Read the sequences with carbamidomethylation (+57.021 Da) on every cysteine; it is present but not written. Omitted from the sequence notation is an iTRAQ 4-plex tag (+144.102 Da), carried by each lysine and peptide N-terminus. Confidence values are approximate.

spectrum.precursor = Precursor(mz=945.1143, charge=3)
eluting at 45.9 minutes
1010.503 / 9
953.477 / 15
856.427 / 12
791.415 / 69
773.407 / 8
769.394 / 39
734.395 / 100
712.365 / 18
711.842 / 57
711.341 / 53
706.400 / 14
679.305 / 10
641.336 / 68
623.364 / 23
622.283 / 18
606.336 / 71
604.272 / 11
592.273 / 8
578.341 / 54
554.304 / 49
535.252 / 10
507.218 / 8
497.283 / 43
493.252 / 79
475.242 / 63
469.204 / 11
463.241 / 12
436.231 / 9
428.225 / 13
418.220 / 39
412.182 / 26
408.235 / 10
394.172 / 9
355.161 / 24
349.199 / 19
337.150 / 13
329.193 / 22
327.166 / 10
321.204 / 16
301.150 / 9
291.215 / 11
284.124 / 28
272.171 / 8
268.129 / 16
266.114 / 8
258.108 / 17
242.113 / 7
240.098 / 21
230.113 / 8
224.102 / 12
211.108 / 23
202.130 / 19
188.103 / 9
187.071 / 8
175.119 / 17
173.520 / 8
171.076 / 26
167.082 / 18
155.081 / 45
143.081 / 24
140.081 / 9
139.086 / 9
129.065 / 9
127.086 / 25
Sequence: GFSGLQGPP[Oxidation]GPP[Oxidation]GSPGEQGPSGASGPAGPR
Est. probability: 30%
Matched peaks: 127.086 -> int. GP-CO, 129.065 -> int. GA, 143.081 -> int. P[Oxidation]G-CO, 155.081 -> int. GP, 171.076 -> int. P[Oxidation]G, 175.119 -> y1, 187.071 -> int. GE, 202.130 -> b1, 211.108 -> int. PP[Oxidation], 224.102 -> int. GSP-H2O, 230.113 -> int. EQ-CO, 240.098 -> int. EQ-H2O, 242.113 -> int. GSP, 258.108 -> int. EQ, 266.114 -> int. PGE-H2O, 268.129 -> int. GPP[Oxidation], 272.171 -> y2, 284.124 -> int. PGE, 321.204 -> a2, 329.193 -> y3, 349.199 -> b2, 355.161 -> int. PP[Oxidation]GS, 408.235 -> a3, 412.182 -> int. PGEQ, 418.220 -> b3-H2O, 436.231 -> b3, 469.204 -> int. PGEQG, 475.242 -> b4-H2O, 493.252 -> b4, 497.283 -> y5, 535.252 -> int. PP[Oxidation]GPP[Oxidation]G, 554.304 -> y6, 578.341 -> a5, 606.336 -> b5, 641.336 -> y7, 706.400 -> a6, 711.341 -> y16^2, 711.842 -> y16^2 isotope, 734.395 -> b6, 769.394 -> y9, 773.407 -> b7-H2O, 791.415 -> b7, 856.427 -> y10, 953.477 -> y11, 1010.503 -> y12

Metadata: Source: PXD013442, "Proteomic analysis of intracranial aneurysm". The sample under study is from Homo sapiens. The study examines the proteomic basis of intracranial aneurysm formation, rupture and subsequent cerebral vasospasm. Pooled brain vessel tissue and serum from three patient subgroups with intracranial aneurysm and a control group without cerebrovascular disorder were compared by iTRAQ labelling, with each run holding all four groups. Experimental condition: material: brain vessel tissue; groups in itraq mix: control and three intracranial aneurysm subgroups (pooled). Enzymatic digestion was performed using trypsin. Acquisition details: instrument LTQ Orbitrap, fragmentation HCD.